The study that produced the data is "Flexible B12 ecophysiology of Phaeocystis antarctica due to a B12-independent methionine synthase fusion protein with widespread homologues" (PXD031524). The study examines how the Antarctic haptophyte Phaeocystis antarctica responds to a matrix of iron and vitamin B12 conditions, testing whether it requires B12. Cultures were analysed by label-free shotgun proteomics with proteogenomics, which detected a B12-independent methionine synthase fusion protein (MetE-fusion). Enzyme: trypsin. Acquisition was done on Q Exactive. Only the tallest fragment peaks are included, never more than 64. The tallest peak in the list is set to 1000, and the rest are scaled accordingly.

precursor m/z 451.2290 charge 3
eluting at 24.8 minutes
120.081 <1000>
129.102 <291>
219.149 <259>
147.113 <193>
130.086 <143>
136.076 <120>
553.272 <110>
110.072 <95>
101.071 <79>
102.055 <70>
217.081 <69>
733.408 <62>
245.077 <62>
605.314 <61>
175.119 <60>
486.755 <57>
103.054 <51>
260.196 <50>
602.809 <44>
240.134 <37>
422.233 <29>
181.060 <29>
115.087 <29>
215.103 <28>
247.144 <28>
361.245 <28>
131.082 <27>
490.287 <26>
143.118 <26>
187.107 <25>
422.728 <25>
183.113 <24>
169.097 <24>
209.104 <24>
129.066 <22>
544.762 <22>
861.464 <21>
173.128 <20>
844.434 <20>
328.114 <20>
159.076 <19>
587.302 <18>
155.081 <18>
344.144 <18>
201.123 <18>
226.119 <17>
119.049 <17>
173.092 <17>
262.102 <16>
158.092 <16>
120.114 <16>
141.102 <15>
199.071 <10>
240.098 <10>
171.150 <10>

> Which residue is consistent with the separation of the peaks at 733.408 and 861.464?
Here the gap is 128.056, a match for glutamine (Q) with its residue mass of 128.059.

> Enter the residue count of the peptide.
It has 11 residues.

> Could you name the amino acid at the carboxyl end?
Lysine, written K.

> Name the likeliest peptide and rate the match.
FVDEQKDETLK - very high, 99%

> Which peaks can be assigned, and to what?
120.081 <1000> [immonium F]
129.102 <291> [y(1)-H2O+]
219.149 <259> [a(2)+]
147.113 <193> [y(1)+]
130.086 <143> [y(1)-NH3+]
136.076 <120> [n/a]
553.272 <110> [y(9)++]
110.072 <95> [n/a]
101.071 <79> [immonium Q]
102.055 <70> [immonium E]
217.081 <69> [DE-CO internal]
733.408 <62> [y(6)+]
245.077 <62> [DE internal]
605.314 <61> [y(5)+]
175.119 <60> [n/a]
486.755 <57> [y(8)-H2O++]
103.054 <51> [n/a]
260.196 <50> [y(2)+]
602.809 <44> [y(10)++]
240.134 <37> [n/a]
422.233 <29> [y(7)-H2O++]
181.060 <29> [n/a]
115.087 <29> [n/a]
215.103 <28> [VD internal]
247.144 <28> [b(2)+]
361.245 <28> [y(3)+]
131.082 <27> [n/a]
490.287 <26> [y(4)+]
143.118 <26> [n/a]
187.107 <25> [VD-CO internal]
422.728 <25> [y(7)-NH3++]
183.113 <24> [n/a]
169.097 <24> [n/a]
209.104 <24> [n/a]
129.066 <22> [n/a]
544.762 <22> [y(9)-NH3++]
861.464 <21> [y(7)+]
173.128 <20> [n/a]
844.434 <20> [y(7)-NH3+]
328.114 <20> [n/a]
159.076 <19> [n/a]
587.302 <18> [y(5)-H2O+]
155.081 <18> [n/a]
344.144 <18> [VDE internal]
201.123 <18> [n/a]
226.119 <17> [n/a]
119.049 <17> [n/a]
173.092 <17> [n/a]
262.102 <16> [n/a]
158.092 <16> [n/a]
120.114 <16> [n/a]
141.102 <15> [n/a]
199.071 <10> [n/a]
240.098 <10> [n/a]
171.150 <10> [n/a]

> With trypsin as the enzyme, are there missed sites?
1, namely after K6.

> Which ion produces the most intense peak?
The ion immonium F accounts for m/z 120.081: the immonium ion of phenylalanine.

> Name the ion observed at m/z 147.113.
That's y(1)+ at m/z 147.113, in other words the last residue (K), charge 1+.